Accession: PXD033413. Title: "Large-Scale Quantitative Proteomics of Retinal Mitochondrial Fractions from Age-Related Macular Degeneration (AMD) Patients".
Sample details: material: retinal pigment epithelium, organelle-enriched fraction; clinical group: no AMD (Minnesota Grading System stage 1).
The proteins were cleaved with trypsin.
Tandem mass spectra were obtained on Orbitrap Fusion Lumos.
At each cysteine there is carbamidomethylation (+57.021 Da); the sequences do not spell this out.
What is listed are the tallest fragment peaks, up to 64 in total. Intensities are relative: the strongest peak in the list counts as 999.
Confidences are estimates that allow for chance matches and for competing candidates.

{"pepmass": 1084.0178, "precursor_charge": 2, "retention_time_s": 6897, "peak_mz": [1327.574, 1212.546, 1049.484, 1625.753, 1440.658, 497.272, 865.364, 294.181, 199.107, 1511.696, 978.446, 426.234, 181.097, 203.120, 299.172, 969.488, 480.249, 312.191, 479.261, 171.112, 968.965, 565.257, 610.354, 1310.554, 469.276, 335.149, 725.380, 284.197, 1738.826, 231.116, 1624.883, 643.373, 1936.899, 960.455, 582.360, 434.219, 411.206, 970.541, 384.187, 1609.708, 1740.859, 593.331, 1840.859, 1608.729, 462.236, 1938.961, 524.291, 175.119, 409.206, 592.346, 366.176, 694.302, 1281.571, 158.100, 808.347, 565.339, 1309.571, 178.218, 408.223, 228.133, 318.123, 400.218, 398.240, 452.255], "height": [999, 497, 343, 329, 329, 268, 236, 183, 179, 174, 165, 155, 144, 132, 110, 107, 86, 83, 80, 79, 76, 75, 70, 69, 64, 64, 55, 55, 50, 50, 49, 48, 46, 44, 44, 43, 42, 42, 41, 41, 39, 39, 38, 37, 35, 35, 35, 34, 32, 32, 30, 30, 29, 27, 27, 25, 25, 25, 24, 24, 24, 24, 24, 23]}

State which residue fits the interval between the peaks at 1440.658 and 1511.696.
The separation is 71.038, consistent with alanine (A) at residue mass 71.037.

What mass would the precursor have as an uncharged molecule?
2166.021 Da, found by subtracting 1.00728 from the m/z and multiplying the difference by 2.

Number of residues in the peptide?
19 residues in total.

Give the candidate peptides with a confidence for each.
- MVPTINAIN[Deamidated]YALGNEMVCR	0.99

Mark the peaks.
y(1)+ 175.119 | y(2)+ 335.149 | y(3)+ 434.219 | y(4)+ 565.257 | y(5)+ 694.302 | y(6)+ 808.347 | y(7)+ 865.364 | y(8)+ 978.446 | y(9)+ 1049.484 | y(10)+ 1212.546 | y(11)+ 1327.574 | y(12)+ 1440.658 | y(13)+ 1511.696 | y(15)+ 1738.826 | y(17)++ 968.965 | b(2)+ 231.116 | y(2)-NH3+ 318.123 | y(11)-H2O+ 1309.571 | y(11)-NH3+ 1310.554 | b(4)-H2O+ 411.206 | b(5)-H2O+ 524.291 | a(2)+ 203.120 | internal-LG 171.112 | internal-PT-H2O 181.097 | internal-PT 199.107 | internal-IN 228.133 | internal-PTI-H2O 294.181 | internal-INA 299.172 | internal-PTI 312.191 | internal-TINA 400.218 | internal-PTIN 426.234 | internal-PTINA 497.272 | internal-PTINAI 610.354